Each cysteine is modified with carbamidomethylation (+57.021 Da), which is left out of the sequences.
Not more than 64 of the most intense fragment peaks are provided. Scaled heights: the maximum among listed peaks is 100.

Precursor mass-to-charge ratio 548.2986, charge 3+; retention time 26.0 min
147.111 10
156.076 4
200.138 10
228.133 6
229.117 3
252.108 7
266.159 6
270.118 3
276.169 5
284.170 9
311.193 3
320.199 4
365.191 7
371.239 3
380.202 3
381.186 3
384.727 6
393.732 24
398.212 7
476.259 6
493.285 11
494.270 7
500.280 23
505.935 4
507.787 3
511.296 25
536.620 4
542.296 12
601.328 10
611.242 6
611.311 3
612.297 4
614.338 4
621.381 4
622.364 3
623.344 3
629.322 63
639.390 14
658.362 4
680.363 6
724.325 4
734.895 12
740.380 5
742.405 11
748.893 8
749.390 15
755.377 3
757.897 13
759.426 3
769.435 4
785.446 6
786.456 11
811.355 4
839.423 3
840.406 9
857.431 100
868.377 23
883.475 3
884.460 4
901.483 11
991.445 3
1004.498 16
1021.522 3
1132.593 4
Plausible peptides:
1. RLTEELDFKLNHK: near certain
Modified residues: none
Molecular formula: C73H119N21O22
Calculated monoisotopic mass: 1641.8839 Da
From protein: Aspartate kinase (Fjoh_1216, A5FKM7)
Matched peaks:
147.111 10 y1
156.076 4 unknown
200.138 10 int. LN-CO
228.133 6 int. LN
229.117 3 int. LD
252.108 7 int. NH
266.159 6 y2-H2O
270.118 3 unknown
276.169 5 int. FK
284.170 9 y2
311.193 3 unknown
320.199 4 y5^2
365.191 7 int. LNH
371.239 3 b3
380.202 3 y3-H2O
381.186 3 y3-NH3
384.727 6 unknown
393.732 24 y6^2
398.212 7 y3
476.259 6 unknown
493.285 11 y4-H2O
494.270 7 y4-NH3
500.280 23 b4
505.935 4 unknown
507.787 3 y8^2
511.296 25 y4
536.620 4 unknown
542.296 12 precursor-H2O^3
601.328 10 a5
611.242 6 unknown
611.311 3 b5-H2O
612.297 4 b5-NH3
614.338 4 b10-H2O^2
621.381 4 unknown
622.364 3 y5-NH3
623.344 3 b10^2
629.322 63 b5
639.390 14 y5
658.362 4 unknown
680.363 6 b11^2
724.325 4 unknown
734.895 12 y12-H2O^2
740.380 5 b12-NH3^2
742.405 11 b6
748.893 8 b12^2
749.390 15 b12^2 isotope
755.377 3 unknown
757.897 13 unknown
759.426 3 unknown
769.435 4 y6-NH3
785.446 6 unknown
786.456 11 y6
811.355 4 unknown
839.423 3 b7-H2O
840.406 9 b7-NH3
857.431 100 b7
868.377 23 unknown
883.475 3 y7-H2O
884.460 4 y7-NH3
901.483 11 y7
991.445 3 unknown
1004.498 16 b8
1021.522 3 unknown
1132.593 4 b9

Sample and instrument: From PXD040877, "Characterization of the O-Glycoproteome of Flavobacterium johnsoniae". The biological material was derived from Flavobacterium johnsoniae UW101. The study characterises the O-glycoproteome of the gliding Bacteroidota bacterium Flavobacterium johnsoniae, identifying glycosylation sites and the major glycan structure. Cells were fractionated into membrane (cell envelope), soluble and culture fluid fractions. Each fraction was separated by SDS-PAGE into 12 bands and analysed. Sample conditions: strain: UW101; material: soluble fraction; extract: SDS-PAGE gel bands, trypsin digest. Proteins were digested with trypsin. Source instrument: Orbitrap Fusion Lumos.